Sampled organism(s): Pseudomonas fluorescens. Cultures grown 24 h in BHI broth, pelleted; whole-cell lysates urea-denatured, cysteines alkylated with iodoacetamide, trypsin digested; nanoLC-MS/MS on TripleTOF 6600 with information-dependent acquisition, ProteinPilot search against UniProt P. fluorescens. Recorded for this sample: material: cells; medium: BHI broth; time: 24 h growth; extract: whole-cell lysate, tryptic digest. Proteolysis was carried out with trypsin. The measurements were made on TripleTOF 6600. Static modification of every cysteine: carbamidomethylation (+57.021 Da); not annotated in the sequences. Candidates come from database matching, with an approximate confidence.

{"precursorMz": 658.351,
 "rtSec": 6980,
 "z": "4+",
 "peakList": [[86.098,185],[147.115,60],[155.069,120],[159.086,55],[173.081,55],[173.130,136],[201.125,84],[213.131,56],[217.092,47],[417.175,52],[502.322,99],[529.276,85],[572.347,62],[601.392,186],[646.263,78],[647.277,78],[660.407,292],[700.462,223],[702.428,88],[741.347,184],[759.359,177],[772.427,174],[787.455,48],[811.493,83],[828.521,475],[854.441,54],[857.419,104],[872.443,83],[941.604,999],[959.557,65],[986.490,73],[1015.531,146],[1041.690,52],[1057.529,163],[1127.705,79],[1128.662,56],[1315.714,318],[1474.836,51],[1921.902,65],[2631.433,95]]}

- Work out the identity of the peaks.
  86.098 is L/I immonium, 147.115 is y1, 173.130 is a2, 201.125 is b2, 502.322 is y4, 601.392 is y5, 646.263 is b6, 700.462 is y6, 741.347 is b7-H2O, 759.359 is b7, 787.455 is y14++, 811.493 is y7-NH3, 828.521 is y7, 854.441 is b8-H2O, 872.443 is b8, 941.604 is y8, 986.490 is b9, 1057.529 is b10, 1127.705 is y10, 1315.714 is precursor++, 1474.836 is y13

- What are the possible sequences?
  SISQDDILNAVAEM[Oxidation]SVLQVVELIK
Confidence: near certain